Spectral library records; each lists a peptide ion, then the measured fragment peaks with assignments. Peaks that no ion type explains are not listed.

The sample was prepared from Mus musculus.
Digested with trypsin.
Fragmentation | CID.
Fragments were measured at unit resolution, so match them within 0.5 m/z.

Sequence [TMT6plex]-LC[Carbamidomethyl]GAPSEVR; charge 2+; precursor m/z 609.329
175.03 (3.6) (y1)
274.17 (60.9) (y2)
343.14 (11.3) (b1)
503.11 (6.6) (b2)
560.09 (5.6) (b3)
561.19 (1.8) (b3 13C)
570.07 (4.2) (y5-NH3)
600.33 (25.4) (p-H2O 2+)
603.05 (10.9) (a4)
631.10 (29.0) (b4)
632.08 (3.4) (b4 13C)
658.20 (2.8) (y6)
715.21 (9.6) (y7)
716.13 (1.8) (y7 13C)
815.17 (5.2) (b6)
875.13 (22.1) (y8)
876.24 (4.7) (y8 13C)
926.14 (5.3) (b7-H2O)
944.11 (100.0) (b7)
945.21 (18.3) (b7 13C)
1043.27 (11.5) (b8)
1044.30 (3.8) (b8 13C)
How sure: 99%

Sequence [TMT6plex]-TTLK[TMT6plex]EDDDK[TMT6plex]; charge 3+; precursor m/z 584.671
376.12 (30.5) (y1)
377.17 (5.5) (y1 13C)
491.26 (26.1) (y2)
492.40 (3.5) (y2 13C)
516.67 (10.6) (b5 2+)
573.92 (100.0) (b6 2+)
578.80 (50.6) (p-H2O 3+)
606.08 (31.4) (y3)
607.21 (13.5) (y3 13C)
631.47 (59.8) (b7 2+)
688.93 (62.4) (b8 2+)
721.19 (7.2) (y4)
722.00 (4.3) (y4 13C)
How sure: 99%

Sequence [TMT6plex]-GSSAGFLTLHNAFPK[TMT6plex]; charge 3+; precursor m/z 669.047
376.28 (8.7) (y1)
466.92 (12.6) (b8-H2O 2+ or y10-H2O 3+)
471.90 (26.5) (y6 2+)
473.26 (81.4) (y2)
474.29 (17.3) (y2 13C)
523.46 (9.3) (b9-H2O 2+)
578.73 (3.6) (y8 2+)
589.22 (3.0) (b5)
601.09 (46.9) (b10 2+)
620.27 (30.9) (y3)
621.44 (11.3) (y3 13C)
648.72 (11.8) (b11-H2O 2+)
658.11 (68.4) (b11 2+)
691.32 (24.7) (y4)
692.31 (7.5) (y4 13C)
693.26 (48.8) (b12 2+)
736.26 (5.9) (b6)
767.11 (100.0) (b13 2+)
772.95 (3.4) (y12 2+)
805.40 (34.4) (y5)
806.40 (11.5) (y5 13C)
849.30 (6.0) (b7)
942.40 (10.3) (y6)
943.40 (5.5) (y6 13C)
950.39 (9.3) (b8)
951.42 (3.3) (b8 13C)
1063.50 (18.7) (b9)
1064.51 (12.9) (b9 13C)
How sure: 99%